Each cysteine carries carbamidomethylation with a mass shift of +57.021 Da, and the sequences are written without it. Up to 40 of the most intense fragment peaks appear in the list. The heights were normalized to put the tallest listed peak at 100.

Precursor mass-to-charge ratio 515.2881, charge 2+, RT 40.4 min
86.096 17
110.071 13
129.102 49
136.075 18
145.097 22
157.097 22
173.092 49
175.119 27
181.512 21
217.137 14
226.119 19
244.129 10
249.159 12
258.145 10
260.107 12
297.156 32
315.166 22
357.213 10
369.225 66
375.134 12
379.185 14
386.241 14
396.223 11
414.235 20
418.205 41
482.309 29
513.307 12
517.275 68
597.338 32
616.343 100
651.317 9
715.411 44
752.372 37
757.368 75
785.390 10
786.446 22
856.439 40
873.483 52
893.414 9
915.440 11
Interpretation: GVSAVVVGADR - 0.99
Monoisotopic mass: 1028.5615 Da
Error: +0.2 ppm
Explained intensity: 53%
Cleavages seen: 7 of 10
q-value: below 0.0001
From protein: Methylthioribose-1-phosphate isomerase (MRI1, Q9BV20)
Residues: 239-249
Measured neutral mass: 1028.562 Da
Fragment assignments:
- 175.119: y1
- 418.205: y4
- 517.275: y5
- 616.343: y6
- 715.411: y7
- 786.446: y8
- 873.483: y9
- 157.097: b2
- 244.129: b3
- 315.166: b4
- 414.235: b5
- 513.307: b6
- 226.119: b3-H2O
- 297.156: b4-H2O
- 396.223: b5-H2O
- 129.102: a2
- 386.241: a5
- 258.145: internal-VSA
- 357.213: internal-VSAV
Another precursor seems to contribute: TAVCDIPPR/2 at m/z 514.76, with b2 173.092, y3 369.225, y4 482.309, y5 597.338, y6 757.368, y7 856.439

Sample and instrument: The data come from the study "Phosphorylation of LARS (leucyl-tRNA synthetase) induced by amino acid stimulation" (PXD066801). The material is from Homo sapiens. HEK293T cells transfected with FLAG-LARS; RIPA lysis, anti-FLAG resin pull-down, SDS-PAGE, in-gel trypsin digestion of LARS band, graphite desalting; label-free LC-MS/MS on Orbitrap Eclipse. Sample conditions: strain: HEK293T; material: cells; genotype: overexpression of FLAG-tagged LARS; extract: anti-FLAG affinity purification, in-gel digest of LARS band. Digest: trypsin. Instrument = Orbitrap Eclipse.